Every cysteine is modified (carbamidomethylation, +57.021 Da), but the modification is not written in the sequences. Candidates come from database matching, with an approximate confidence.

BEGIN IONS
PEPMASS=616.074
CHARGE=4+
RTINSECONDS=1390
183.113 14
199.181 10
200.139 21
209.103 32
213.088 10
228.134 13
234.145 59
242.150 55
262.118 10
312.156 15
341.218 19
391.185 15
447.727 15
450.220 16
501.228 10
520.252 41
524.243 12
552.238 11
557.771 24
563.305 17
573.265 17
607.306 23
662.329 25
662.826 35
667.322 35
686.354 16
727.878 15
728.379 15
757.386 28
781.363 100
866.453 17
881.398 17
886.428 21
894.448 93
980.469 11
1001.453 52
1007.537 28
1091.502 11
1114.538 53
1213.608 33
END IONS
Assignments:
234.145: y2
450.220: y4
563.305: y5
757.386: y7
886.428: y8
1001.453: y9
501.228: y9(2+)
1114.538: y10
557.771: y10(2+)
1213.608: y11
607.306: y11(2+)
727.878: y13(2+)
209.103: b2
520.252: b5
667.322: b6
781.363: b7
391.185: b7(2+)
894.448: b8
447.727: b8(2+)
1007.537: b9
662.329: y12-18(2+)
662.826: y12-17(2+)
866.453: a8
200.139: NL-28 internal
213.088: PD internal
228.134: NL internal
242.150: LQ internal
262.118: FN internal
312.156: PDV internal
341.218: NLL internal
573.265: PDVFN internal
686.354: PDVFNL internal
728.379: y13(2+) 13C
Top hit: AHPDVFNLLLQVLDEGHLTDSK
Confidence in the match: 0.99
Alternative assignments: n/a
Intensity explained: 92% | Bond coverage: 14 of 21 | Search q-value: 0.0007 | Protein: Chaperone protein ClpB (clpB, P71404) | Position in protein: 682-703 | Observed mass: 2460.267 Da | Order not shown by the fragments: A1-H2, P3-V5, L10-Q11, G16-H17, T19-D20, S21-K22

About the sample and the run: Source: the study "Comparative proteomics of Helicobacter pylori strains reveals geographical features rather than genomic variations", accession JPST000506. Experimental condition: organism: Helicobacter pylori. The proteins were cleaved with trypsin.